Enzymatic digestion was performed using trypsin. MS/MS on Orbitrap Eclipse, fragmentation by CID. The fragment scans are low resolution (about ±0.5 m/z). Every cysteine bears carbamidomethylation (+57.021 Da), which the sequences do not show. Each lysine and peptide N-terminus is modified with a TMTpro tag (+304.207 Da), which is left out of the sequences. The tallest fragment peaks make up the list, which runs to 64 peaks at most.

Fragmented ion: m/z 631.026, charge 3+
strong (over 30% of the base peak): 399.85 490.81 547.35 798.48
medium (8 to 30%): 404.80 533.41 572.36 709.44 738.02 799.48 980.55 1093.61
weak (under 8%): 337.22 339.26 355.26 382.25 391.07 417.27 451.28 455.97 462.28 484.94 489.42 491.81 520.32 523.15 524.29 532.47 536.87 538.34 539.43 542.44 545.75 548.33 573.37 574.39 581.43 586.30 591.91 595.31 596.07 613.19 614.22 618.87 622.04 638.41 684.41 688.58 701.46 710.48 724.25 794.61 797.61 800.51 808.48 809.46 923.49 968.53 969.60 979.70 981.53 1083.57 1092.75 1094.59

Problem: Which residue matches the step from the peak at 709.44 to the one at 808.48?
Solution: With a residue mass of 99.07, valine (V) matches the gap of 99.04.

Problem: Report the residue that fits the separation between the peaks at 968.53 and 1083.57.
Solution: Observed 115.04, residue mass 115.03, matched to aspartate (D).

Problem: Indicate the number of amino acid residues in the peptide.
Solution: Length: 15 residues.

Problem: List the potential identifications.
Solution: AYVAVDGIPQGVLER
Chance of being right: 0.99
Competing matches: n/a

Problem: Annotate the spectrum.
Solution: y7^2 399.85 | b5^2 404.80 | y3 417.27 | b7^2 490.81 | y10-H2O^2 533.41 | b8-H2O^2 538.34 | b8^2 547.35 | y11^2 591.91 | b4 709.44 | b4+i 710.48 | b12^2 738.02 | b13^2 794.61 | y7 798.48 | y7+i 799.48 | b5 808.48 | b5+i 809.46 | b6 923.49 | y9 968.53 | y9+i 969.60 | b7 980.55 | b7+i 981.53 | y10 1083.57 | b8 1093.61 | b8+i 1094.59

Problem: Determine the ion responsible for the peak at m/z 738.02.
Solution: mz=738.02; ion=b12^2; description=the first 12 residues (AYVAVDGIPQGV), charge 2+

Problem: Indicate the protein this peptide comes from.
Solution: Beta-galactosidase (GLB1, P16278), residues 443 to 457.